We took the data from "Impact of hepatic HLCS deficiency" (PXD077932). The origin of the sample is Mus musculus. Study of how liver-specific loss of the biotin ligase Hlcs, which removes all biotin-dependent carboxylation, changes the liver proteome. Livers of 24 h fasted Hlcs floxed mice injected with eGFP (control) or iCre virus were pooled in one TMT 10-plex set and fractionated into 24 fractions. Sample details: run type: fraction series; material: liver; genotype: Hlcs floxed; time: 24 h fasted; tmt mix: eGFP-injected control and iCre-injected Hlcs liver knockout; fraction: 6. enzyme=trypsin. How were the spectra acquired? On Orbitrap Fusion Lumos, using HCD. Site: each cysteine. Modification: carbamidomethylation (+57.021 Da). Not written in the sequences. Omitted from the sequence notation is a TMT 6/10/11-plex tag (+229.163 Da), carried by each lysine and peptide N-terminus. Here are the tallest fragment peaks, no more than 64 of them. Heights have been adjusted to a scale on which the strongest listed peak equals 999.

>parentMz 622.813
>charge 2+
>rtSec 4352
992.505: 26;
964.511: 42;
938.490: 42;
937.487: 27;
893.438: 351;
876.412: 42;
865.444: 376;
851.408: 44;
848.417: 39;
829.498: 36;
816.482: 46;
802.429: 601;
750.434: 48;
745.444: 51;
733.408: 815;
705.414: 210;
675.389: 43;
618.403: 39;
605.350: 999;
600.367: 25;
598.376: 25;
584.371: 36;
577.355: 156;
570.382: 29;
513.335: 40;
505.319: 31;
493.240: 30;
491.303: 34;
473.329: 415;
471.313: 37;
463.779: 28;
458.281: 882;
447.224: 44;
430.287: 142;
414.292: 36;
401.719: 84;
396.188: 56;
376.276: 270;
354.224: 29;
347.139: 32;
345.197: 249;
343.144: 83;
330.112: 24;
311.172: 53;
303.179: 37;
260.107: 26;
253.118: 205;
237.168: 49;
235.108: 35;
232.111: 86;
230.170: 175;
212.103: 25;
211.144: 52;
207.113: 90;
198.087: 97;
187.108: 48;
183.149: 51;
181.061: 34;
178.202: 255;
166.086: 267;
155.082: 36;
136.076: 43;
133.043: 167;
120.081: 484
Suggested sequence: DLFQCVSF (prob. 99%)
PTMs: only the fixed ones; Monoisotopic mass: 1243.6110 Da; Cleavages seen: 7 of 7; Peptide ends: one end was not made by the enzyme; Order not shown by the fragments: none
Fragment matches:
605.35: b3
458.28: b2
733.41: b4
120.08: Imm-F
865.44: a5
893.44: b5
166.09: y1
345.20: b1
705.41: a4
253.12: y2
230.17: whole tag
133.04: Imm-C(cam)
577.36: a3
430.29: a2
232.11: int CV-CO
187.11: int VS
964.51: a6
876.41: b5-NH3
235.11: y2-H2O
347.14: int CVS
260.11: int CV
992.51: b6